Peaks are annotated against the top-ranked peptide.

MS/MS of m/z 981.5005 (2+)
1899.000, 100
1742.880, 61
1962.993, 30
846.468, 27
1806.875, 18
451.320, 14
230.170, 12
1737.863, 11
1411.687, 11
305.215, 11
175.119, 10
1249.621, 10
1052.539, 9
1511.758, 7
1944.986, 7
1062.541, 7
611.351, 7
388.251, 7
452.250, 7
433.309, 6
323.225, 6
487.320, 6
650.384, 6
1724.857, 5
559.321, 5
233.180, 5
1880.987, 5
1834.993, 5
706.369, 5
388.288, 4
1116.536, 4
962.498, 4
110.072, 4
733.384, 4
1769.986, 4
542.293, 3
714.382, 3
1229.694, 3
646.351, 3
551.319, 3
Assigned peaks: 175.119 = y1 +R | 559.321 = y5 | 646.351 = y6 +S | 733.384 = y7 +S | 846.468 = y8 +I | 1062.541 = y10 +TD | 1411.687 = y12 +YW | 452.250 = b1 +[TMTpro]-M[Oxidation] | 551.319 = b2 +V | 714.382 = b3 +Y | 1116.536 = b6 +WTD | 542.293 = y5-NH3 | 487.320 = b2-CH4SO | 650.384 = b3-CH4SO | 1052.539 = b6-CH4SO | 305.215 = intact tag
Ranking: {"[TMTpro]-M[Oxidation]VYWTDISSPSISR": "confident, 99%"}
PTMs: a TMTpro tag on the N-terminus and oxidation on M1
Formula: C81[13C]7H137N19[15N]2O27S
Monoisotopic mass: 1960.9889 Da
Error: -1.3 ppm
Explained intensity: 26%
Cleavages seen: 9 of 13
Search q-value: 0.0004
Taxon: Python bivittatus
Order not fixed by the main ion series: T5-D6, P10-S13

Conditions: Species: Python bivittatus. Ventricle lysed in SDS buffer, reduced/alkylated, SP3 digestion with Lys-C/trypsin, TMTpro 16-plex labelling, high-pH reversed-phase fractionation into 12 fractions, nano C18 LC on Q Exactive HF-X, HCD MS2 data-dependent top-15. Recorded for this sample: material: heart ventricle tissue; mixed: pooled feeding timepoints (TMT multiplex). Enzyme used for proteolysis: trypsin. Spectra from Q Exactive HF-X. Fragment peaks have been charge-reduced to 1+ wherever their charge could be determined.